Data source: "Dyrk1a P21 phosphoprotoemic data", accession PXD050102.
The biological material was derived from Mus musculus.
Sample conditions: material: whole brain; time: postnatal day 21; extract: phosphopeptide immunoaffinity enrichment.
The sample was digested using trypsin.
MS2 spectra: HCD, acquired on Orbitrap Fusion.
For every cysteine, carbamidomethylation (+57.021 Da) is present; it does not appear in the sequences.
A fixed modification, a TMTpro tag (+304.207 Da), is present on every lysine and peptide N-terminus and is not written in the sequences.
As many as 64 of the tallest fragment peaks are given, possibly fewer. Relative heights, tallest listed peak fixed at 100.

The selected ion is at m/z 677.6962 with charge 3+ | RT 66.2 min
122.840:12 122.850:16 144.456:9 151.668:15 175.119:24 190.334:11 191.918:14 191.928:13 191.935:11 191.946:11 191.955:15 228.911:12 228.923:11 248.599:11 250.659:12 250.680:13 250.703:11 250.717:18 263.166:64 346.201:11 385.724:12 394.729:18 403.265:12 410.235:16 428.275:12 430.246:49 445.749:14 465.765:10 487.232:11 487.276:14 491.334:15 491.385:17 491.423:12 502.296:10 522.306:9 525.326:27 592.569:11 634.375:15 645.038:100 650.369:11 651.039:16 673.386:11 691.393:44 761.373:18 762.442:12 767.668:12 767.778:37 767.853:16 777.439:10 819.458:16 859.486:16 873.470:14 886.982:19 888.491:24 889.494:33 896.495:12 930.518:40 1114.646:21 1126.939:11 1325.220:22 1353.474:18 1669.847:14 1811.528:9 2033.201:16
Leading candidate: LSEGPAALAGPAS(+79.97)PPRR - confident, 99%
Precursor mass error: +1.6 ppm | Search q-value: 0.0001 | Source protein: AP-4 complex accessory subunit RUSC2 (Rusc2, Q80U22) | Position in protein: 522-538 | Organism: Mus musculus | Residues the ladder does not order: L1-E3, P5-A6, L8-A9, G10-S13, P15-R16
What each peak is:
645.038 p-H3PO4 3+
263.166 y4 2+
691.393 b4
930.518 b7
525.326 y4
175.119 y1
1114.646 b9
410.235 y8-H3PO4 2+
859.486 b6
819.458 y8-H3PO4
634.375 b3
445.749 y9-H3PO4 2+
428.275 y3
762.442 y7-H3PO4
650.369 y14-H3PO4 2+
673.386 b4-H2O
502.296 y10-H3PO4 2+